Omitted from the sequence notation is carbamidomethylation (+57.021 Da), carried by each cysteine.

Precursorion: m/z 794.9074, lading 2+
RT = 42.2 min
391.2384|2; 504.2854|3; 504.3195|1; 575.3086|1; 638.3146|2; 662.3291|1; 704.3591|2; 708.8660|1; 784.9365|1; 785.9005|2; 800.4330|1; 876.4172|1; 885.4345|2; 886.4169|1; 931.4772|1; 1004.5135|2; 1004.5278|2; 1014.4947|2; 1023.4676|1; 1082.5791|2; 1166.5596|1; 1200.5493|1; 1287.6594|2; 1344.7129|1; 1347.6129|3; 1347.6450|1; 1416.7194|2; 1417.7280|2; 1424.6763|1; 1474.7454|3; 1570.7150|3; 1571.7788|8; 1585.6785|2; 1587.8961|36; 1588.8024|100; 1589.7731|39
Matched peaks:
638.31	y6
886.42	y8 +TF
1014.49	y9 +Q
1200.55	y11 +DA
1347.61	y12 +F
504.29	b4
575.31	b5 +A
1004.51	b9-H2O
1424.68	b13-H2O
785.90	p-H2O++
1588.80	p
Best candidate: KLFDAQTFASGFQ[Deamidated]K [0.60]; alternatively KLFDAQ[Deamidated]TFASGFQK [0.15]
Neutral mass: 1587.800 Da

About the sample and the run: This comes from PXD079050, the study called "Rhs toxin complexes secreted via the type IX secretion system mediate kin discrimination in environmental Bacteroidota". Sample source (organism): Chryseobacterium nematophagum. Proteins were digested with trypsin. Recorded on timsTOF HT.